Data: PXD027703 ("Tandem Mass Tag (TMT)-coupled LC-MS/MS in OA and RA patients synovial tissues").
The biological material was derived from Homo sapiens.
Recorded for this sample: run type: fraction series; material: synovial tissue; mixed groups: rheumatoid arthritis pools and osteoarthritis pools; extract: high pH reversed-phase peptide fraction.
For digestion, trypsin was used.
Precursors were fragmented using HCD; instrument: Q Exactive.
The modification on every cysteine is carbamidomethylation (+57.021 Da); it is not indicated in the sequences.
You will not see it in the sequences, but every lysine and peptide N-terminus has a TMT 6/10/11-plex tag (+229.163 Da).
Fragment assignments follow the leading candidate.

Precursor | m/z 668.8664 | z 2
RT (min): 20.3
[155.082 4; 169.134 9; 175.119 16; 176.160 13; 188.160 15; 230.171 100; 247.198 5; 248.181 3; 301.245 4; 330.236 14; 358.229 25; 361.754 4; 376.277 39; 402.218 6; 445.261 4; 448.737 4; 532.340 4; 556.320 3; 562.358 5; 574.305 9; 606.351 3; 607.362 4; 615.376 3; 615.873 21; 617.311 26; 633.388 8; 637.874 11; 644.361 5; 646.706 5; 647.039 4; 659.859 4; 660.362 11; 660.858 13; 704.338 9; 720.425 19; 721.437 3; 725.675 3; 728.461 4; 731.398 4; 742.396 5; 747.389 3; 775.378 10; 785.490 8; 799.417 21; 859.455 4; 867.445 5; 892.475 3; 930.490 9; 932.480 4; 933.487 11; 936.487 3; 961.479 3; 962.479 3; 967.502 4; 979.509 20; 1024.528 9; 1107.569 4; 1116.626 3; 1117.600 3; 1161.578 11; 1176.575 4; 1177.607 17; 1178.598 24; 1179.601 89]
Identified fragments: 376.277 (y1 +K); 562.358 (y2 +W); 633.388 (y3 +A); 720.425 (y4 +S); 892.475 (y6 +GD); 979.509 (y7 +S); 358.229 (b1 +Q); 445.261 (b2 +S); 617.311 (b4 +GD); 704.338 (b5 +S); 775.378 (b6 +A); 962.479 (y7-NH3); 330.236 (a1); 747.389 (a6); 659.859 (parent-H2O++); 660.362 (parent-NH3++); 230.171 (cleaved tag); 660.858 (parent-NH3++ isotope)
Possible identities:
#1 QSGDSAWK: 99%
Mods: only the fixed ones; Formula: C53[13C]8H95N13[15N]2O18; Calculated mass: 1335.7189 Da; Precursor error: -0.5 ppm; Matched intensity: 44%; Bond coverage: 6 of 7; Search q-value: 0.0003; Source protein: Titin (TTN, Q8WZ42); Protein positions: 31398-31405; Protein's organism: Homo sapiens; Neutral mass: 1335.718 Da; Residues the ladder does not order: G3-D4